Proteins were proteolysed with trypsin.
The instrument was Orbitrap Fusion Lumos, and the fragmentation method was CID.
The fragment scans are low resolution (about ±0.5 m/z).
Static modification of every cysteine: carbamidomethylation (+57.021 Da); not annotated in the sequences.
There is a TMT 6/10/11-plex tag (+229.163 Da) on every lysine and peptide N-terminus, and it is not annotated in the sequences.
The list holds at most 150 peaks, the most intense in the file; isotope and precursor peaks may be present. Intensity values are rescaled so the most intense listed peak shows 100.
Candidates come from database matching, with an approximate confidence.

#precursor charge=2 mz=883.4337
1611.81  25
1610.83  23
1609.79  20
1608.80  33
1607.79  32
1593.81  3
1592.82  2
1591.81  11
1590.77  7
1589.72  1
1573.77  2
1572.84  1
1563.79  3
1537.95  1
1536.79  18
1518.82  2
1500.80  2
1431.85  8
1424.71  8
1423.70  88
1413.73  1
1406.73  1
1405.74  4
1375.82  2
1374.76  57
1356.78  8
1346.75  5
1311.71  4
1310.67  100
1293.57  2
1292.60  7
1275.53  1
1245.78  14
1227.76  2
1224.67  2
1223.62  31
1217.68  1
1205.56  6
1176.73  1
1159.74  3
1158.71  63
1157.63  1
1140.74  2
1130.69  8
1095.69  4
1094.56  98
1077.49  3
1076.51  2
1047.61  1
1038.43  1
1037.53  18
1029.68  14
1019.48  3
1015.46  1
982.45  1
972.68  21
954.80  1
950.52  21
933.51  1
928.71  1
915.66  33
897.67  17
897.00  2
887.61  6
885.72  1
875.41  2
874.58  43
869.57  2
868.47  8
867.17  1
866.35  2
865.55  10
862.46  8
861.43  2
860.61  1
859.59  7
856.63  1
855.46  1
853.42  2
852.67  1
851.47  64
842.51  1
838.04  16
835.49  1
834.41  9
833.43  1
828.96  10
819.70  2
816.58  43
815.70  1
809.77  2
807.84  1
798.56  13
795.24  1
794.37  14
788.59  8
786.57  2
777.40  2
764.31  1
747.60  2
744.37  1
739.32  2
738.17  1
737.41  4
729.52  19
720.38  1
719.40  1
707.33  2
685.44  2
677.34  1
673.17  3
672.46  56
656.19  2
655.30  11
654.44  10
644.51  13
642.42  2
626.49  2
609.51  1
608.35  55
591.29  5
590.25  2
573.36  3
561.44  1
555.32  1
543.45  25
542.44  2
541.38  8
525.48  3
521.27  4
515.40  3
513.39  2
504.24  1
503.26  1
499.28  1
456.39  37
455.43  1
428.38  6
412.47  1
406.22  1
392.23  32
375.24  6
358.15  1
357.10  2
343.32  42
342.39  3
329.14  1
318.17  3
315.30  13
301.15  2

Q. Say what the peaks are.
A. a1 (315.30), y2-NH3 (318.17), b1 (343.32), y3-NH3 (375.24), y3 (392.23), a2 (428.38), b2 (456.39), a3 (515.40), y4 (521.27), b3-H2O (525.48), b3 (543.45), y5-H2O (590.25), y5-NH3 (591.29), y5 (608.35), y5 13C (609.51), a4 (644.51), b4-H2O (654.44), b4 (672.46), b5 (729.52), y6 (737.41), y7-NH3 (777.40), a6 (788.59), y7 (794.37), y7 13C (795.24), b6-H2O (798.56), b6 (816.58), y8-NH3 (834.41), y8-NH3 13C (835.49), y8 (851.47), parent-H2O++ (874.58), a7 (887.61), b7-H2O (897.67), b7 (915.66), y9 (950.52), b8 (972.68), y10-H2O (1019.48), b9 (1029.68), y10 (1037.53), y10 13C (1038.43), y11-H2O (1076.51), y11-NH3 (1077.49), y11 (1094.56), y11 13C (1095.69), a10 (1130.69), b10-H2O (1140.74), b10 (1158.71), b10 13C (1159.74), y12-H2O (1205.56), y12 (1223.62), y12 13C (1224.67), b11-H2O (1227.76), b11 (1245.78), y13-H2O (1292.60), y13 (1310.67), y13 13C (1311.71), a12 (1346.75), b12-H2O (1356.78), b12 (1374.76), b12 13C (1375.82), y14-H2O (1405.74), y14-H2O 13C (1406.73), y14 (1423.70), y14 13C (1424.71), b13 (1431.85), b14 (1591.81), b14 13C (1592.82)

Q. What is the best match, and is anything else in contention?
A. LLSEGSVGGESEGCR - 99%

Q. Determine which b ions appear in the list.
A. b1, b2, b3, b4, b5, b6, b7, b8, b9, b10, b11, b12, b13 and b14.

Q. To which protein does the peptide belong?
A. Rho family-interacting cell polarization regulator 2 (RIPOR2, Q9Y4F9), residues 583 to 597.